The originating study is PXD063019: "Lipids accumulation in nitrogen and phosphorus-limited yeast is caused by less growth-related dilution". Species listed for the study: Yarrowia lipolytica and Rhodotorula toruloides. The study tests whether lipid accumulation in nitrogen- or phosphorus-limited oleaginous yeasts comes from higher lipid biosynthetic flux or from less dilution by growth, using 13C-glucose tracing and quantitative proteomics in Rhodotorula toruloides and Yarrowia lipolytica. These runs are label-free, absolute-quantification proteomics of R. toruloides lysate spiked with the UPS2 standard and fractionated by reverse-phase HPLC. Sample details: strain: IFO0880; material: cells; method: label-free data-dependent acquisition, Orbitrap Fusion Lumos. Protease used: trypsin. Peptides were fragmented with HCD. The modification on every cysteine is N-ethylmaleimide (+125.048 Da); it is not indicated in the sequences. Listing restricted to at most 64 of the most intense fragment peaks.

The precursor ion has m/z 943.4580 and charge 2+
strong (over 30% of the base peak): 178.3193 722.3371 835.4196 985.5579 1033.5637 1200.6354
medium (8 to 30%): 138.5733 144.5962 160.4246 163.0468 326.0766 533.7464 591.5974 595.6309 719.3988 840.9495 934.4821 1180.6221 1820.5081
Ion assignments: 722.3371 [y(8)+]; 835.4196 [y(9)+]; 934.4821 [y(10)+]; 1033.5637 [y(11)+]; 1180.6221 [y(12)+]
Plausible peptides:
#1 MFNANQFVVLSGETGSGK	0.90
Mods: none; Elemental formula: C82H128N22O27S; Theoretical neutral mass: 1884.9040 Da; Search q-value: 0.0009; Precursor neutral mass: 1884.901 Da; Residues whose order the peaks leave open: M1-Q6, S11-K18